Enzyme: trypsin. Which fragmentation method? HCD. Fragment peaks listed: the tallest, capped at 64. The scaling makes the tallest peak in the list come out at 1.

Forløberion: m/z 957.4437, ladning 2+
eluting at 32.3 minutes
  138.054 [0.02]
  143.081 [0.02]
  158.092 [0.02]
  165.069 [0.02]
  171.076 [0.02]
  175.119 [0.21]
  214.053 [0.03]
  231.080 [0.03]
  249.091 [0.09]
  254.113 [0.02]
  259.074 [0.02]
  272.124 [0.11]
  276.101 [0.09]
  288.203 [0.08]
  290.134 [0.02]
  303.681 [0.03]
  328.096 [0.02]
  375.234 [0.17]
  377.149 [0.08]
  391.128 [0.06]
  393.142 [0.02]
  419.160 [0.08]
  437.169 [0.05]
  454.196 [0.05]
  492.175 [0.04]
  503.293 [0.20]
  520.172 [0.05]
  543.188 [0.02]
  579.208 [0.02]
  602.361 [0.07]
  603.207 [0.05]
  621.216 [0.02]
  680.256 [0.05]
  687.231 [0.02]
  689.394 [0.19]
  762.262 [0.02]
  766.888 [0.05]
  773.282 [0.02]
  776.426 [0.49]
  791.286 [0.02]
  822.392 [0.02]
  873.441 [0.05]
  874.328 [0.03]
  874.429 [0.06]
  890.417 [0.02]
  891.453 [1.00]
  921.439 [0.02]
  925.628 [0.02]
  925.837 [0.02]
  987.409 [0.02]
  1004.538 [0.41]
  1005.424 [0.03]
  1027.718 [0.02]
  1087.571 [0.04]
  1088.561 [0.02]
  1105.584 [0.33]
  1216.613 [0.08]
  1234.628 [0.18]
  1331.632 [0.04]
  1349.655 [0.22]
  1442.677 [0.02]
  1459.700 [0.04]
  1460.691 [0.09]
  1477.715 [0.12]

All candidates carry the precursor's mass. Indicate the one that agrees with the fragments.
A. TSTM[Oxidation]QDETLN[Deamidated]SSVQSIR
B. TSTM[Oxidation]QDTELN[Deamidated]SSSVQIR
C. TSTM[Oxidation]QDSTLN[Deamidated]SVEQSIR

TSTM[Oxidation]QDETLN[Deamidated]SSVQSIR, option A. Ion types: b and y; matched: 16 for A, 13 for B and 10 for C.

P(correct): 99%
Fragment annotation: y1-NH3 = 158.092 | b2-H2O = 171.076 | y1 = 175.119 | internal TM[Oxidation]-H2O = 231.080 | internal TM[Oxidation] = 249.091 | b3-H2O = 272.124 | internal M[Oxidation]Q = 276.101 | y2 = 288.203 | b3 = 290.134 | y3 = 375.234 | internal TM[Oxidation]Q = 377.149 | internal M[Oxidation]QD = 391.128 | b4-H2O = 419.160 | b4 = 437.169 | internal TM[Oxidation]QD = 492.175 | y4 = 503.293 | internal M[Oxidation]QDE = 520.172 | y5 = 602.361 | b6 = 680.256 | y6 = 689.394 | y7 = 776.426 | b7-H2O = 791.286 | y8-H2O = 873.441 | y8-NH3 = 874.429 | y8 = 891.453 | y9 = 1004.538 | b9-H2O = 1005.424 | y10-H2O = 1087.571 | y10-NH3 = 1088.561 | y10 = 1105.584 | y11-H2O = 1216.613 | y11 = 1234.628 | y12-H2O = 1331.632 | y12 = 1349.655 | y13-H2O = 1459.700 | y13-NH3 = 1460.691 | y13 = 1477.715